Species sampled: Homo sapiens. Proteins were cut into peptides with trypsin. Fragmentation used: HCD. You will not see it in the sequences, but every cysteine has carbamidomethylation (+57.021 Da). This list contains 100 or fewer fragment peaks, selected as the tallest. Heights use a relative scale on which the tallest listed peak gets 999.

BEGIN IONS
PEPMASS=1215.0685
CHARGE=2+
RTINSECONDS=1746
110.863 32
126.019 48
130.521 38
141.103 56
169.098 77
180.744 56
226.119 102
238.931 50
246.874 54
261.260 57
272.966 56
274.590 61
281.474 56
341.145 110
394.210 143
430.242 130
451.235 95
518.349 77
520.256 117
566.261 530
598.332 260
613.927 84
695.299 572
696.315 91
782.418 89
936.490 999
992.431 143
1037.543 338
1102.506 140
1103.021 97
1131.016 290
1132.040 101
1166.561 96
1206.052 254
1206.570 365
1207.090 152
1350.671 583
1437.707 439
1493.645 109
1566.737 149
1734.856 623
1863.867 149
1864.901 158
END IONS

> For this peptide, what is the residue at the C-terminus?
Arginine, R.

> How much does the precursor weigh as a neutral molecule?
Result 2428.122 Da; calc: (m/z − 1.00728) × 2.

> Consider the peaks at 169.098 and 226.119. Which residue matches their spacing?
Observed 57.021, residue mass 57.021, matched to glycine (G).

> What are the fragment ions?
{"430.24": "y_4", "598.33": "y_6 +PA", "782.42": "y_8 +PS", "936.49": "y_10 +PG", "1037.54": "y_11 +T", "1166.56": "y_12 +E", "1350.67": "y_14 +PS", "1437.71": "y_15 +S", "1566.74": "y_16 +E", "1734.86": "y_18 +PA", "1863.87": "y_19 +E", "1102.51": "y_23++", "1131.02": "y_24++ +G", "169.10": "b_2 +PA", "226.12": "b_3 +G", "394.21": "b_5 +PA", "451.24": "b_6 +G", "566.26": "b_7 +D", "695.30": "b_8 +E", "992.43": "b_11 +PAE", "1493.65": "b_16", "141.10": "a_2", "1206.05": "parent-H2O++", "1206.57": "parent-NH3++", "341.15": "internal-PAGD"}

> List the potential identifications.
PAGPAGDEPAESPSETPGPSPAGPTR (confidence 0.99)

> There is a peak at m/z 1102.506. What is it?
Peak m/z 1102.506 -> y_23++: the last 23 residues (PAGDEPAESPSETPGPSPAGPTR), charge 2+.

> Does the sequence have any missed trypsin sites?
No, none.

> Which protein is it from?
Opioid growth factor receptor (OGFR, Q9NZT2), residues 566 to 591.